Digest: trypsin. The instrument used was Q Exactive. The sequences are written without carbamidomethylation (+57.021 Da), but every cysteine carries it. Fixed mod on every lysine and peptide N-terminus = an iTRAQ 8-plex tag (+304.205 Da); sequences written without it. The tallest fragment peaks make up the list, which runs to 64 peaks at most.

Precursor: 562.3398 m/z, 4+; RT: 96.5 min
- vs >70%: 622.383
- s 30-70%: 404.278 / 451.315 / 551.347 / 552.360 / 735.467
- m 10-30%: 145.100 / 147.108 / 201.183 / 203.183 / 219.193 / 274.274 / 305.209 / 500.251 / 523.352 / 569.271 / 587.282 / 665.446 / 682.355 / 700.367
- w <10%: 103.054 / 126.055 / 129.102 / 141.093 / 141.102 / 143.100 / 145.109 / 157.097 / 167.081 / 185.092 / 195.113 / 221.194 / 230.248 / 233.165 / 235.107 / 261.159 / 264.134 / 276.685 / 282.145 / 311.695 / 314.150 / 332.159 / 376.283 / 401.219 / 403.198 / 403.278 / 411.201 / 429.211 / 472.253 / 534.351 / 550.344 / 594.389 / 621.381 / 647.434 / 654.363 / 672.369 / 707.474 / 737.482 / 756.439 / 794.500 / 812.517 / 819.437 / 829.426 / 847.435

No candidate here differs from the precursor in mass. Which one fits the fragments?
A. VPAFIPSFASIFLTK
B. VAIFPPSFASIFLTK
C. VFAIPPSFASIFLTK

The peptide is VFAIPPSFASIFLTK (C). A count of matched b and y ions gives 6 for A, 8 for B and 10 for C.

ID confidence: 0.99
Assigned peaks:
451.315,y1
552.360,y2
276.685,y2^2
665.446,y3
812.517,y4
756.439,y11^2
404.278,b1
551.347,b2
622.383,b3
735.467,b4
534.351,y2-18
647.434,y3-18
794.500,y4-18
376.283,a1
523.352,a2
594.389,a3
707.474,a4
157.097,PS-28 internal
167.081,PS-18 internal
185.092,PS internal
195.113,PP internal
233.165,IF-28 internal
235.107,SF internal
261.159,IF internal
264.134,PPS-18 internal
282.145,PPS internal
314.150,PSF-18 internal
332.159,PSF internal
403.198,PSFA internal
429.211,PPSF internal
500.251,PPSFA internal
587.282,PPSFAS internal
305.209,cleaved tag